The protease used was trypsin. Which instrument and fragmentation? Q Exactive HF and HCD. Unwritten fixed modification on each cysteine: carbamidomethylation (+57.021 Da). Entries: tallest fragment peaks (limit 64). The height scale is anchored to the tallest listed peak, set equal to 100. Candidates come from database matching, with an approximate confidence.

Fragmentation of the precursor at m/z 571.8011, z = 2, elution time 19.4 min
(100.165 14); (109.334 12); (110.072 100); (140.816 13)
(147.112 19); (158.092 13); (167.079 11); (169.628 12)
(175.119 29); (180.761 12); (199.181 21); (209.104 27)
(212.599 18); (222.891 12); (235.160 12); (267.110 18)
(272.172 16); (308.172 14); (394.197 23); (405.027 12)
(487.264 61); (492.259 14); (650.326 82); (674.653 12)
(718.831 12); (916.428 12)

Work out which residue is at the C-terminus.
Arginine, symbol R.

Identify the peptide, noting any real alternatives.
* LLEHYGGTPR | 99%

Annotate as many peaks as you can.
175.119: y1 +R, 272.172: y2 +P, 487.264: y5 +GGT, 650.326: y6 +Y, 394.197: y7 2+ +H, 916.428: y8 +E, 158.092: y1-NH3, 199.181: a2, 267.110: int. EH, 110.072: imm(H)

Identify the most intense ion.
You are looking at imm(H) at m/z 110.072, which corresponds to the immonium ion of histidine.

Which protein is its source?
Nidogen-2 (NID2, Q14112), residues 1026 to 1035.